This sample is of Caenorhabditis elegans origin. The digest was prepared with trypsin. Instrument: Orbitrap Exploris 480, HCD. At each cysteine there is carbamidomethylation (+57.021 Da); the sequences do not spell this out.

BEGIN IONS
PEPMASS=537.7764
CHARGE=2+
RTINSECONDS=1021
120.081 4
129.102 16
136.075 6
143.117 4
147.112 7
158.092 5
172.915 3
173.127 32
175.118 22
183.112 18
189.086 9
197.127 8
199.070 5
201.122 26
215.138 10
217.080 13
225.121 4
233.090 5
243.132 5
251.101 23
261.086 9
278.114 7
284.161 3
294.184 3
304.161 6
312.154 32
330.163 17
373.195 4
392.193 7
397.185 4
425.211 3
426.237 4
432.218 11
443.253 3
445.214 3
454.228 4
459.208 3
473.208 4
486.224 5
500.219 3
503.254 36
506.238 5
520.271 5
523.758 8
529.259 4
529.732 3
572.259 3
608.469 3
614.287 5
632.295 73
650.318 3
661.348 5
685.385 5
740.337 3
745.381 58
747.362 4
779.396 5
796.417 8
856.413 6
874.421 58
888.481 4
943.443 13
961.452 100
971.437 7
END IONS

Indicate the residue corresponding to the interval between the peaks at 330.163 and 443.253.
The separation is 113.090, consistent with leucine or isoleucine (L/I) at residue mass 113.084.

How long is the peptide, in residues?
Residue count: 9.

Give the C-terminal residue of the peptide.
R, arginine.

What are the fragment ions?
175.118 [y1+], 304.161 [y2+], 432.218 [y3+], 503.254 [y4+], 632.295 [y5+], 745.381 [y6+], 373.195 [y6++], 874.421 [y7+], 961.452 [y8+], 201.122 [b2+], 330.163 [b3+], 443.253 [b4+], 158.092 [y1-NH3+], 486.224 [y4-NH3+], 614.287 [y5-H2O+], 856.413 [y7-H2O+], 943.443 [y8-H2O+], 183.112 [b2-H2O+], 312.154 [b3-H2O+], 173.127 [a2+], 529.259 [precursor-NH3++], 189.086 [int(SE-CO)], 199.070 [int(SE-H2O)], 215.138 [int(EI-CO)], 217.080 [int(SE)], 225.121 [int(EI-H2O)], 243.132 [int(EI)], 459.208 [int(SEIE)]

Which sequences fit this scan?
{"ISEIEAQER": "very strong"}

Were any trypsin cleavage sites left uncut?
Count: 0.

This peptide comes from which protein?
ATPase inhibitor mai-2, mitochondrial (mai-2, O44441), residues 96 to 104.

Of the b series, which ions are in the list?
b2, b3 and b4.

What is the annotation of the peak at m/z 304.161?
Assignment for m/z 304.161: y2+, i.e. the last 2 residues (ER), charge 1+.